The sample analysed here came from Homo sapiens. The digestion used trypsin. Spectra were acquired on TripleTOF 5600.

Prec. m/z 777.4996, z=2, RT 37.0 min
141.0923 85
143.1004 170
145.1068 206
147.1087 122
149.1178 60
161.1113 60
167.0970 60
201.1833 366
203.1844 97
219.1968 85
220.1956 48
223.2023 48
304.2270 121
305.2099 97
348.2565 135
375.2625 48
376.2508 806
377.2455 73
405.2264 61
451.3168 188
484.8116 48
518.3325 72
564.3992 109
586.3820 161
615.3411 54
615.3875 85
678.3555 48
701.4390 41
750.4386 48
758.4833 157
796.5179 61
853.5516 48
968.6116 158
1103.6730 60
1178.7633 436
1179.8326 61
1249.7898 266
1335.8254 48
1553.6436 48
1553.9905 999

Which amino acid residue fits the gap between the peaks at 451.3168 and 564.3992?
Observed 113.0824, residue mass 113.0841, matched to leucine or isoleucine (L/I).

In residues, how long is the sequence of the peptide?
The peptide has 9 residues.

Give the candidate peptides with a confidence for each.
1. [iTRAQ8plex]-APLPLGHIK[iTRAQ8plex] - 0.99

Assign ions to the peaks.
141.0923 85 unknown
143.1004 170 unknown
145.1068 206 unknown
147.1087 122 unknown
149.1178 60 unknown
161.1113 60 unknown
167.0970 60 unknown
201.1833 366 unknown
203.1844 97 unknown
219.1968 85 unknown
220.1956 48 unknown
223.2023 48 unknown
304.2270 121 unknown
305.2099 97 intact tag
348.2565 135 a1
375.2625 48 unknown
376.2508 806 b1
377.2455 73 unknown
405.2264 61 int(PLGH)
451.3168 188 y1
484.8116 48 y6++
518.3325 72 unknown
564.3992 109 y2
586.3820 161 b3
615.3411 54 unknown
615.3875 85 unknown
678.3555 48 unknown
701.4390 41 unknown
750.4386 48 unknown
758.4833 157 y4
796.5179 61 b5
853.5516 48 b6
968.6116 158 y6
1103.6730 60 b8
1178.7633 436 y8
1179.8326 61 unknown
1249.7898 266 unknown
1335.8254 48 unknown
1553.6436 48 unknown
1553.9905 999 precursor